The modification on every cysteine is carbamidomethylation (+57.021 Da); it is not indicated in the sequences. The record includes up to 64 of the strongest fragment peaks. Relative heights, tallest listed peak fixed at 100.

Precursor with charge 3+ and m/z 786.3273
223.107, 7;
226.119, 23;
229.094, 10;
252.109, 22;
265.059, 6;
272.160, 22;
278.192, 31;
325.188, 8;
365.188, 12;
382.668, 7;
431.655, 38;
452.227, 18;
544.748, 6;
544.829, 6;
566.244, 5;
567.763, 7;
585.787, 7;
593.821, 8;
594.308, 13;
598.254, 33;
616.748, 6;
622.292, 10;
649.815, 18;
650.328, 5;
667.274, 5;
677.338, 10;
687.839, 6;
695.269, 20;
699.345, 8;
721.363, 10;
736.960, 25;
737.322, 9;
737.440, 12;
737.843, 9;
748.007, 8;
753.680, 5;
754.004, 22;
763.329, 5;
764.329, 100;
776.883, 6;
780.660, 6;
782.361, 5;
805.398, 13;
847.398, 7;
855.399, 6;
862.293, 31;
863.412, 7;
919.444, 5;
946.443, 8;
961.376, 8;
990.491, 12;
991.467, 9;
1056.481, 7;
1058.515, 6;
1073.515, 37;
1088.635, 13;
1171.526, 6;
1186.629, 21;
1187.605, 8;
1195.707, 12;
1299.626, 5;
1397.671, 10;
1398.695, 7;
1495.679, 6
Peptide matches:
1. NHLSPQQGGAT(ph)PQVPS(ph)PCCR(+6) [confident]
Modifications: phosphorylation on T11, phosphorylation on S16 and a heavy SILAC label on R20 | Error: +0.6 ppm | Intensity explained: 54% | Backbone bonds with an ion: 10 of 19 | Taxon: Homo sapiens
Peaks accounted for:
ion	m/z
y4	598.254
y6	862.293
y6++	431.655
y7	961.376
b2	252.109
b3	365.188
b4	452.227
b6	677.338
b7	805.398
b9	919.444
b10	990.491
b14	1495.679
y5-H3PO4	667.274
y6-H3PO4	764.329
y6-H3PO4++	382.668
y7-H3PO4	863.412
y8-H3PO4	991.467
b11-H3PO4	1073.515
b12-H3PO4++	585.787
b13-H3PO4++	649.815
b14-H3PO4++	699.345
prec-H3PO4+++	753.680
prec-NH3+++	780.660
int PQ	226.119
int PS(ph)	265.059
int PQV	325.188

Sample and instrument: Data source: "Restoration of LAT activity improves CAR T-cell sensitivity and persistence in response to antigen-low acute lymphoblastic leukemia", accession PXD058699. Species sampled: Homo sapiens. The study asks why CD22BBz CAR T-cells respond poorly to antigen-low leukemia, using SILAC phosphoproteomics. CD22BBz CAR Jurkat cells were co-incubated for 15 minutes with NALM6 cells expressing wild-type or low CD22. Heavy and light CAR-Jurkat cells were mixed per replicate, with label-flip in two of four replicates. Experimental condition: strain: Jurkat (CD22BBz CAR clone) co-incubated with NALM6; material: cells; time: 15 min co-incubation; extract: phosphopeptides (TiO2 and Fe-NTA enrichment); fraction: high pH fraction 5. Proteins were subjected to digestion with trypsin. Precursors were fragmented using HCD; instrument: Q Exactive HF-X.